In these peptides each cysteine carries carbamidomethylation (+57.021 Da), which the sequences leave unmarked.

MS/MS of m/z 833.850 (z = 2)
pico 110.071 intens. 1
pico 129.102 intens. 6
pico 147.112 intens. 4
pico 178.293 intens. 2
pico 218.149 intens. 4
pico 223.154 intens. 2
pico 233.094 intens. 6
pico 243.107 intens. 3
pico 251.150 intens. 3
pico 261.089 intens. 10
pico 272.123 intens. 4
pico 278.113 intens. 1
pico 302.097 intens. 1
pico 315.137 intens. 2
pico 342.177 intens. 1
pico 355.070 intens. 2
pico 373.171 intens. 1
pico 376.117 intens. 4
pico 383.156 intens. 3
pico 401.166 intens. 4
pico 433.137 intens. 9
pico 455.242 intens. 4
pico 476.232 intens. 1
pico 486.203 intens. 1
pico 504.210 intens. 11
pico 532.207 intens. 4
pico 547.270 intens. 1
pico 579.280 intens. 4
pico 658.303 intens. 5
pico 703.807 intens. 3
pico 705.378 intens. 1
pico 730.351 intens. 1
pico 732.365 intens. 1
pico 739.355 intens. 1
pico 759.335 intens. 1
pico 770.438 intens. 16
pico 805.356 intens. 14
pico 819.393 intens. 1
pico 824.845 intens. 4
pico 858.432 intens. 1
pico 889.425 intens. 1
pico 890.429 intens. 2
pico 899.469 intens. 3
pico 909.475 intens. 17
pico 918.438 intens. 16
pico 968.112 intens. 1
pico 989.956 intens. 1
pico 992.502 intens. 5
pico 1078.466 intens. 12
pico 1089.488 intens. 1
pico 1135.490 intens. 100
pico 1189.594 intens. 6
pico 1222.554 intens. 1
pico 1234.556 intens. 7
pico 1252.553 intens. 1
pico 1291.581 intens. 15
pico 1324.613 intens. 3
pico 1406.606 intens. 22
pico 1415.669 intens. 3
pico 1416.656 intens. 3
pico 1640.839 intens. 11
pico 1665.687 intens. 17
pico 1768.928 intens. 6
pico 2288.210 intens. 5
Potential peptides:
  MEDGVGCLET[Formyl]AEEAK, 90%
Formula: C66H107N17O29S2
Calculated mass: 1665.6862 Da
Share of listed intensity explained: 65%
Cleavages seen: 11 of 14
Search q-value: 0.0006
Protein's organism: Mus musculus
Order not fixed by the main ion series: M1-E2, E9-T10
Assigned peaks:
y1-H2O: 129.102
y1: 147.112
y2: 218.149
a2: 233.094
b2: 261.089
internal DGV: 272.123
internal EDG: 302.097
b3: 376.117
internal EDGV: 401.166
b4: 433.137
y4: 476.232
a5: 504.210
b5: 532.207
y5: 547.270
y6-H2O: 658.303
y13++: 703.807
y7: 805.356
p-H2O++: 824.845
y8: 918.438
y9: 1078.466
y10: 1135.490
y11: 1234.556
y12: 1291.581
y13: 1406.606

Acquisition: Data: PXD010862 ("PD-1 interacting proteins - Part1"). Organism of origin: Mus musculus. The sample: material: CD4+ effector T cells; extract: Strep-Tactin affinity purification of PD-1 complexes. Digested with trypsin. The mass spectrometer was Orbitrap Fusion Lumos. Fragments with a clear isotope pattern were recalculated as singly charged ions.